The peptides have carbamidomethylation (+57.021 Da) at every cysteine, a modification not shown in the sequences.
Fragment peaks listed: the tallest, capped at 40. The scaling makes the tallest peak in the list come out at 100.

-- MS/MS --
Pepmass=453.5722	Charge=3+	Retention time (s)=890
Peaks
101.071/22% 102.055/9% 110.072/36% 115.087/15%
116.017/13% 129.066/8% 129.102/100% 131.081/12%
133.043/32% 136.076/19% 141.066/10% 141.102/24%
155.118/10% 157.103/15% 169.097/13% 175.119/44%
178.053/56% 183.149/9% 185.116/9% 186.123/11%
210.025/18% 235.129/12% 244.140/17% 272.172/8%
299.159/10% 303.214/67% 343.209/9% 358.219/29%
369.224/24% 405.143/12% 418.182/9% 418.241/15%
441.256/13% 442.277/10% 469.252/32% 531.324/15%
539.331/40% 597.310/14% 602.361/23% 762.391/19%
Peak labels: 175.119 = y1 +R, 303.214 = y2 +K, 418.241 = y3 +D, 531.324 = y4 +I, 602.361 = y5 +A, 762.391 = y6 +C, 244.140 = b2 +RS, 469.252 = b4 +PQ, 235.129 = b4 2+, 597.310 = b5 +Q, 299.159 = b5 2+, 441.256 = a4, 101.071 = imm. Q, 133.043 = imm. C(cam)
What it could be:
  RSPQQCAIDKR [strong, 90%]
Formula: C54H95N21O18S
Monoisotopic mass: 1357.6885 Da
Precursor error: +4.6 ppm
Explained intensity: 39%
Bond coverage: 8 of 10
Precursor neutral mass: 1357.695 Da

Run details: Organism of origin: Macrostomum lignano. The sample: strain: DV1; material: adhesive footprints. The protease here was trypsin. Acquired on Q Exactive with HCD.